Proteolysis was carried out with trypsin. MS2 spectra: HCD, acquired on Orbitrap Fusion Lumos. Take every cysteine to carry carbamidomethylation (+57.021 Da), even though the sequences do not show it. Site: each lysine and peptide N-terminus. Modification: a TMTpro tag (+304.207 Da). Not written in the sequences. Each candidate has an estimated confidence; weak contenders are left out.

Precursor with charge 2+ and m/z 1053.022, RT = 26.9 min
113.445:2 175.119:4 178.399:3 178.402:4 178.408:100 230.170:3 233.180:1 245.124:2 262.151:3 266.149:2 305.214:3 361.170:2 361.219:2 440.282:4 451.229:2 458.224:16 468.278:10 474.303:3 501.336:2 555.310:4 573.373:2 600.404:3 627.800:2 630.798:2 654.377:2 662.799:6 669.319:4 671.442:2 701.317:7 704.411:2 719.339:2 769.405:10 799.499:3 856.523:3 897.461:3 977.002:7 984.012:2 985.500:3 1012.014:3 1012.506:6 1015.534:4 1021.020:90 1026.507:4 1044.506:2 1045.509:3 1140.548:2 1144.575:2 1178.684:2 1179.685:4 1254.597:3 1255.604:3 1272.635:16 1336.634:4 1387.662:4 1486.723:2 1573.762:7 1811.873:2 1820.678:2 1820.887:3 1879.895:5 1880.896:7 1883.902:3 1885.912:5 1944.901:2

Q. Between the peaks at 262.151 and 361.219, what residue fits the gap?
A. Gap: 99.068 | Match: valine (V) | Residue mass: 99.068

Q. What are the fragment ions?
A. 175.119: y1, 245.124: y2-NH3, 262.151: y2, 305.214: tag ion, 361.219: y3, 440.282: a1, 468.278: b1, 474.303: y4, 555.310: b2, 573.373: y5, 654.377: b3, 704.411: y6, 769.405: b4, 897.461: b5, 1015.534: y9-CH4SO, 1021.020: prec-CH4SO++, 1026.507: b6, 1044.506: prec-NH3++, 1140.548: b7, 1144.575: y10-CH4SO, 1254.597: b8, 1255.604: b8 13C, 1272.635: y11-CH4SO, 1336.634: y11, 1387.662: y12-CH4SO, 1486.723: y13-CH4SO, 1573.762: y14-CH4SO

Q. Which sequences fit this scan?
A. YSVDQENNM(+15.99)MVLVSR, probability 0.99

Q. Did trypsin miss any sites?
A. None.